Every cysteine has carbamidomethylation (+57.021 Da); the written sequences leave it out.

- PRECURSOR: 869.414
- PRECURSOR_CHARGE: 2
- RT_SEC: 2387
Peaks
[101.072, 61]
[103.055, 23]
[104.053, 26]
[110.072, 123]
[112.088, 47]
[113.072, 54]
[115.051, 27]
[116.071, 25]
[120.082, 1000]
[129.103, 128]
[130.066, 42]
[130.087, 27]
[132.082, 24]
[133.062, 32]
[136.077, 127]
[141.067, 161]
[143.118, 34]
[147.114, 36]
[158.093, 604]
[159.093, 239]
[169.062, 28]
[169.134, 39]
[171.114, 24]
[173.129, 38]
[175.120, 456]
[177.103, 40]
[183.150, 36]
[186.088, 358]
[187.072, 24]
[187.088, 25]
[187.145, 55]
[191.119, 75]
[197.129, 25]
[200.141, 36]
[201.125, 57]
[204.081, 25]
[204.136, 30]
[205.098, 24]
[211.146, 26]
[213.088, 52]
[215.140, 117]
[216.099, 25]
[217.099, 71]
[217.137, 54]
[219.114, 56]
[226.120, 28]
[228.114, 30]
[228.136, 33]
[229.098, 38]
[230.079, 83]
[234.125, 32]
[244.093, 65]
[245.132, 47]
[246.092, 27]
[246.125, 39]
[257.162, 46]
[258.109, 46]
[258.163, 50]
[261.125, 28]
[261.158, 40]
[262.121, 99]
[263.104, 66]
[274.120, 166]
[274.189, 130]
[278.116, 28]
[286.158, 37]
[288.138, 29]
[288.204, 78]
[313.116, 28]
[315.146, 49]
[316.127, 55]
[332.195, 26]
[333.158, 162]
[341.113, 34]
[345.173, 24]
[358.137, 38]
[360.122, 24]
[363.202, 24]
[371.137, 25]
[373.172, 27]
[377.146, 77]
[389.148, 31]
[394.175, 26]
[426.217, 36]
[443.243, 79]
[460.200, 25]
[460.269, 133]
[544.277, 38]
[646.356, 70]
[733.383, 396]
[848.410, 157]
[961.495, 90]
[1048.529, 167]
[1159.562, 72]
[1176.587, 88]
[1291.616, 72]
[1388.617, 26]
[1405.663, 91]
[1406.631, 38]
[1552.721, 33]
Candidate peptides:
#1 NAFNDQSLDSWWVR, very strong
Modifications: none
Calculated mass: 1736.7907 Da
Matched intensity: 69%
Termini: one end was not made by the enzyme
Residues whose order the peaks leave open: N1-A2
Explained peaks:
| m/z | ion |
|---|---|
| 101.072 | imm. Q |
| 112.088 | imm. R-NH3 |
| 120.082 | imm. F |
| 158.093 | a_2 |
| 159.093 | imm. W |
| 169.062 | b_2-NH3 |
| 173.129 | internal-SL-CO |
| 175.120 | y_1 |
| 186.088 | b_2 |
| 191.119 | internal-AF-CO |
| 201.125 | internal-SL |
| 216.099 | internal-QS |
| 219.114 | internal-AF |
| 230.079 | internal-ND |
| 234.125 | internal-FN-CO |
| 244.093 | internal-DQ |
| 246.125 | internal-SW-CO |
| 257.162 | y_2-NH3 |
| 258.163 | internal-WV-CO |
| 262.121 | internal-FN |
| 274.120 | internal-SW |
| 274.189 | y_2 |
| 286.158 | internal-WV |
| 315.146 | b_3-H2O |
| 333.158 | b_3 |
| 358.137 | internal-NDQ |
| 371.137 | internal-DSW-H2O |
| 377.146 | internal-FND |
| 389.148 | internal-DSW |
| 443.243 | y_3-NH3 |
| 460.200 | internal-SWW |
| 460.269 | y_3 |
| 646.356 | y_4 |
| 733.383 | y_5 |
| 848.410 | y_6 |
| 961.495 | y_7 |
| 1048.529 | y_8 |
| 1159.562 | y_9-NH3 |
| 1176.587 | y_9 |
| 1291.616 | y_10 |
| 1405.663 | y_11 |
| 1552.721 | y_12 |

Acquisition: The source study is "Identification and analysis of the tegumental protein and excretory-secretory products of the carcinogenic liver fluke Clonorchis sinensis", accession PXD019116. Organisms in this study: Rattus norvegicus and Clonorchis sinensis. Sample conditions: time: adult stage. The enzyme used for digestion was trypsin. The instrument was LTQ Orbitrap Elite.